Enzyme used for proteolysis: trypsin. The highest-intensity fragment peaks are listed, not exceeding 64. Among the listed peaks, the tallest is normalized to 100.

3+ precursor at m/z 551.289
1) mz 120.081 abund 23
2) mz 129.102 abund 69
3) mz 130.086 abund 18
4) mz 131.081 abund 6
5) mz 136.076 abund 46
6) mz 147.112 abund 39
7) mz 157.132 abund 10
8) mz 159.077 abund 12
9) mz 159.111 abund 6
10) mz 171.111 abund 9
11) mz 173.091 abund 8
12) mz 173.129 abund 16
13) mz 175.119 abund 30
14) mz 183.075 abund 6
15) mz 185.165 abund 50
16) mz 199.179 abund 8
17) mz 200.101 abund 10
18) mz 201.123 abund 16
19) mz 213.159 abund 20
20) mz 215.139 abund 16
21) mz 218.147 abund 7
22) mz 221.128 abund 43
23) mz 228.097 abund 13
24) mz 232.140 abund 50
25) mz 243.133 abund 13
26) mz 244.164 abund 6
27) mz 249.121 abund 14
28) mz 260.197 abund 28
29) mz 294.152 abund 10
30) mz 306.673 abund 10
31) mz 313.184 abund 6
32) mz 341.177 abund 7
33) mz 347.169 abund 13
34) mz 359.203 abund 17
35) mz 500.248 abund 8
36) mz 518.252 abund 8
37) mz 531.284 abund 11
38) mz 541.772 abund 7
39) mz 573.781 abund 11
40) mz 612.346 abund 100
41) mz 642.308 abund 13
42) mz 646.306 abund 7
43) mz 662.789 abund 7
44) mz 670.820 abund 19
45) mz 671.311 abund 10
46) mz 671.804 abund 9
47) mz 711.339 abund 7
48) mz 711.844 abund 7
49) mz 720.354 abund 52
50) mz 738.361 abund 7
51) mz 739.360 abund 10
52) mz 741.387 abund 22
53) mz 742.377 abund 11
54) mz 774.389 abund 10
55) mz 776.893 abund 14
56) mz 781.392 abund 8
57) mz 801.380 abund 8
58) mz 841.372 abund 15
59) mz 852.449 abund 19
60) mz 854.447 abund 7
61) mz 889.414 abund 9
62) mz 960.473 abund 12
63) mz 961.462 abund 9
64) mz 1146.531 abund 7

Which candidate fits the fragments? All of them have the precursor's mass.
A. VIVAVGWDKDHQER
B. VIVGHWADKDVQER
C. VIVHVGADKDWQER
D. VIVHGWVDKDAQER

B, peptide VIVGHWADKDVQER. The matched b and y ions number 5 for A, 10 for B, 5 for C and 8 for D.

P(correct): 99%
Explained peaks: 175.119 [y1]; 531.284 [y4]; 646.306 [y5]; 960.473 [y8]; 573.781 [y9^2]; 642.308 [y10^2]; 670.820 [y11^2]; 720.354 [y12^2]; 776.893 [y13^2]; 213.159 [b2]; 711.339 [y12-H2O^2]; 711.844 [y12-NH3^2]; 185.165 [a2]